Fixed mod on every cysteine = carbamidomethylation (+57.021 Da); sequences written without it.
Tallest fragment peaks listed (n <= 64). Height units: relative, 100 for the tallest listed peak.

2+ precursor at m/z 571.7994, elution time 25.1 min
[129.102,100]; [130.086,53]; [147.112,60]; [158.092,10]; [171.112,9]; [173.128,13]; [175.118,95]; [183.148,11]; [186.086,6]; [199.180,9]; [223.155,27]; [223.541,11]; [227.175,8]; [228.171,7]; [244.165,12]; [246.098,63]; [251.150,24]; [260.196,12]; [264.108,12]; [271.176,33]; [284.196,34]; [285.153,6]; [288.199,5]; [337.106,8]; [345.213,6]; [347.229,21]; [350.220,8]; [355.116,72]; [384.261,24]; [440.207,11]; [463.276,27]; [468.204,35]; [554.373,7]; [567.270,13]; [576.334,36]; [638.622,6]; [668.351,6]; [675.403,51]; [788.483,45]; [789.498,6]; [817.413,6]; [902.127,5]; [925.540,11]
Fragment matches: 129.102 = y1-H2O, 130.086 = y1-NH3, 147.112 = y1, 223.155 = int. HL-CO, 251.150 = int. HL, 260.196 = y2, 337.106 = b3-H2O, 347.229 = y3, 350.220 = int. HLV, 355.116 = b3, 440.207 = a4, 463.276 = y8++, 468.204 = b4, 567.270 = b5, 576.334 = y5, 675.403 = y6, 788.483 = y7, 925.540 = y8
Suggested sequence: GCHLVTQSLK
Assignment confidence: almost certain, 99%
Mods: only the fixed ones
Molecular formula: C48H83N15O15S
Calculated mass: 1141.5914 Da
Precursor mass error: -6.2 ppm
Matched intensity: 60%
Cleavages seen: 7 of 9
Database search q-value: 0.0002
Residues whose order the peaks leave open: G1-C2, T6-Q7

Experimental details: The sample comes from Mus musculus. Sample details: material: male germ cells; fraction: fraction 4. Cleaved with trypsin. MS2 spectra: HCD, acquired on Q Exactive HF.